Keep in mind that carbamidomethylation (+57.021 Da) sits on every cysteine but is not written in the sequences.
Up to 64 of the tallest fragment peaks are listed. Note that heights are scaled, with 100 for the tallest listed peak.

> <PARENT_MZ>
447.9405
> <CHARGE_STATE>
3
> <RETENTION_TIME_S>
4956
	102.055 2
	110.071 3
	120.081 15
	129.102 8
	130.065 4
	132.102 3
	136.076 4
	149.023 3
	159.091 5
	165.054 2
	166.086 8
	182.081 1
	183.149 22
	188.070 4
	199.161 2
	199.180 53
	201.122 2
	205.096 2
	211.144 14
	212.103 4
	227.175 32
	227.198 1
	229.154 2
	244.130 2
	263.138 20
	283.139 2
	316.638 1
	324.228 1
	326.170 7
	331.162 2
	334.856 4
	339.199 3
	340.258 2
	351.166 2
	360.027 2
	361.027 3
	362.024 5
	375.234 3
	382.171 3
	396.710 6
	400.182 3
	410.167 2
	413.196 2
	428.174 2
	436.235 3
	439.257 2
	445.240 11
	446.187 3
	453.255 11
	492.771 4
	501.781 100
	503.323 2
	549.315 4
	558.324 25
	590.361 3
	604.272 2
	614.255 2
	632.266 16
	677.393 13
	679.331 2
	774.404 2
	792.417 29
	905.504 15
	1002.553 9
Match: LLLPLDSSKSRL
Reliability: 99%
Mods: none
Matched intensity: 69%
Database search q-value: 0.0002
Source protein: Myotubularin-related protein 5 (SBF1, O95248)
Location: 768-779
Organism: Homo sapiens
Precursor neutral mass: 1340.800 Da
Fragment assignments:
132.102	y_1+
183.149	int. LP-CO
199.180	a_2+
211.144	int. LP
227.175	b_2+
324.228	int. LLP
326.170	int. PLD
334.856	y_9+++
339.199	y_6++
340.258	b_3+
375.234	y_3+
396.710	y_7++
439.257	int. LPLD
453.255	y_8++
492.771	y_9-H2O++
501.781	y_9++
503.323	y_4+
549.315	y_10-H2O++
558.324	y_10++
590.361	y_5+
677.393	y_6+
774.404	y_7-H2O+
792.417	y_7+
905.504	y_8+
1002.553	y_9+

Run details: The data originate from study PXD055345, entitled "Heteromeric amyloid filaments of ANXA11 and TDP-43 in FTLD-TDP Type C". This one is from Homo sapiens. Sample details: material: prefrontal cortex, sarkosyl-insoluble filament extract; clinical group: FTLD-TDP type C; extract: sarkosyl-insoluble, chymotrypsin digest; fraction: 2. Protein cleavage by chymotrypsin. Fragmentation: HCD; instrument: Q Exactive Plus.